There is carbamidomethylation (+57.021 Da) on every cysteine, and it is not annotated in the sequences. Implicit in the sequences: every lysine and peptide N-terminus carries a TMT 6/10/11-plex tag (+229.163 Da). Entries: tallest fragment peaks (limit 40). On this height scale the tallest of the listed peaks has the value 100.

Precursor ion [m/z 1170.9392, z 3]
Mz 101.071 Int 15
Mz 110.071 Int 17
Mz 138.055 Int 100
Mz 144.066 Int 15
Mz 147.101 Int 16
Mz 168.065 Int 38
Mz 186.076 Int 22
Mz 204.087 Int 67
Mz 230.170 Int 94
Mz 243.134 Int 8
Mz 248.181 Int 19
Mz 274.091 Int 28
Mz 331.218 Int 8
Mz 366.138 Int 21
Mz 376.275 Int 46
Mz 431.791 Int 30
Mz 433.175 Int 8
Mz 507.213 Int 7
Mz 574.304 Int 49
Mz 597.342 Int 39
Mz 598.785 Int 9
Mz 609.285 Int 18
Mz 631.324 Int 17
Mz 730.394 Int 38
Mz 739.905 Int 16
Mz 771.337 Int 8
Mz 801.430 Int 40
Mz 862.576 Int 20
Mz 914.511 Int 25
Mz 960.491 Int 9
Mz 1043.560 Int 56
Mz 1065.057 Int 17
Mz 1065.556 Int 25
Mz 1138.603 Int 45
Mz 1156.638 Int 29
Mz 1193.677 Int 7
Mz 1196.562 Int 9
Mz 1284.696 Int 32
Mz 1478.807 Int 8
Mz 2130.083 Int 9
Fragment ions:
mz,ion
376.275,y1
862.576,y3
431.791,y3++
1193.677,y6
597.342,y6++
1478.807,y9
739.905,y9++
331.218,b1
574.304,b3
631.324,b4
730.394,b5
801.430,b6
914.511,b7
1043.560,b8
1156.638,b9
1284.696,b10
1065.057,y15-H3PO4++
243.134,LE internal
101.071,Q immonium
230.170,cleaved tag
1065.556,y15-H3PO4++ 13C
Best hit: TQDGVALEIQPLNS[Phospho]QEGLDSEDKEK, firm, 99%
Modifications: phosphorylation on S14
Molecular formula: C138[13C]12H248N34[15N]3O56P
Calculated monoisotopic mass: 3509.7747 Da
Bonds covered: 13 of 24
Protein match: Plasma membrane calcium-transporting ATPase 4 (Atp2b4, Q6Q477)
Position in protein: 316-340
Organism: Mus musculus
Precursor neutral mass: 3509.796 Da

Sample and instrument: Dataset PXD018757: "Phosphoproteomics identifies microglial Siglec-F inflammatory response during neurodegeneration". Source organism: Mus musculus. Recorded for this sample: method: TMT labelled, phosphopeptide enrichment, LC-MS/MS. The peptides result from digestion with trypsin. For these spectra the fragmentation method was HCD.